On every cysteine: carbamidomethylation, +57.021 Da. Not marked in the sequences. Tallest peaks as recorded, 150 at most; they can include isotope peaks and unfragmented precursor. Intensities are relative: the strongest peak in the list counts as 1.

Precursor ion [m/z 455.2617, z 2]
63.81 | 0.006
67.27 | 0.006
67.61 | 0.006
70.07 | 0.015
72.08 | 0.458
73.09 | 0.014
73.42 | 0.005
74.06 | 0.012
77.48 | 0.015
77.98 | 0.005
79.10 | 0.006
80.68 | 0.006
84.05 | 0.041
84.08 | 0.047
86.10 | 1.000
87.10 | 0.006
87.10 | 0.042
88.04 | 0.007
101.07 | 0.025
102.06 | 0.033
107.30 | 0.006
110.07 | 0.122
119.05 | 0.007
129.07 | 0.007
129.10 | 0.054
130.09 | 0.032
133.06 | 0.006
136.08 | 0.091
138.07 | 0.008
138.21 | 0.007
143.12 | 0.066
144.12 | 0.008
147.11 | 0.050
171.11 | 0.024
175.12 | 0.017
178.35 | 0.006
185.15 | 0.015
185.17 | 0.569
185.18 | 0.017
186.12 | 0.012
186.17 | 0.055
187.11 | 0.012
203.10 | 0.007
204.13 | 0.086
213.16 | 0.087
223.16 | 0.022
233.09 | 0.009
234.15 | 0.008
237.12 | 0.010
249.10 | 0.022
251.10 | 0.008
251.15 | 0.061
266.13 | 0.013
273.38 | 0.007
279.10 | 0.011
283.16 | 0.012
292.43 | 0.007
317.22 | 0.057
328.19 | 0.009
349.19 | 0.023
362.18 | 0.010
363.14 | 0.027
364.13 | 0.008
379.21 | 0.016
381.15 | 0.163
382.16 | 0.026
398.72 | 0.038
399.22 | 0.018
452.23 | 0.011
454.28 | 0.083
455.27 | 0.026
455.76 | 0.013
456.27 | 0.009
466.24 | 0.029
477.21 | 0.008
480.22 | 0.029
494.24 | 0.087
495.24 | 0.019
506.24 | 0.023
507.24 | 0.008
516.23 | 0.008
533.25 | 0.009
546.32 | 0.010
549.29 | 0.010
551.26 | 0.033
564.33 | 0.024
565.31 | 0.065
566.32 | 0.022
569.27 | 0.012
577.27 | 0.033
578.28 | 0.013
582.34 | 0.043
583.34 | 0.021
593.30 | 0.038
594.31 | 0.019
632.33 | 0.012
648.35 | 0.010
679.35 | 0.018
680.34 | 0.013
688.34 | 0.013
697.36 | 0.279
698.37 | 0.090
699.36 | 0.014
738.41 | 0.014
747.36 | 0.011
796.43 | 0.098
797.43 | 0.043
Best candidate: LVDQHLGK
Posterior probability: 99%
Modifications: none | Error: +1.0 ppm | Matched intensity: 83% | Order not shown by the fragments: Q4-H5
Assigned peaks:
y1: 147.11
y2: 204.13
y3: 317.22
y5: 582.34
y6: 697.36
y6^2+: 349.19
y7: 796.43
y7^2+: 398.72
b2: 213.16
b3: 328.19
b5: 593.30
y1-18: 129.10
y1-17: 130.09
y2-18: 186.12
y2-17: 187.11
y5-17: 565.31
y5-17^2+: 283.16
y6-18: 679.35
a2: 185.17
int. LG-28: 143.12
int. LG: 171.11
int. HL-28: 223.16
int. HL: 251.15
int. QH: 266.13
int. QHL: 379.21
int. DQH: 381.15
int. VDQH: 480.22
int. DQHL: 494.24
V immonium: 72.08
Q-17 immonium: 84.05
K-17 immonium: 84.08
L/I immonium: 86.10
D immonium: 88.04
Q immonium: 101.07
H immonium: 110.07
V immonium isotope: 73.09
L/I immonium isotope: 87.10
int. LG-28 isotope: 144.12
a2 isotope: 186.17
int. DQH isotope: 382.16
y7^2+ isotope: 399.22
int. DQHL isotope: 495.24
y5-17 isotope: 566.32
y5 isotope: 583.34
b5 isotope: 594.31
y6-18 isotope: 680.34
y6 isotope: 698.37
y6 2nd isotope: 699.36
y7 isotope: 797.43

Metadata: Protease used: trypsin. Fragmentation by HCD.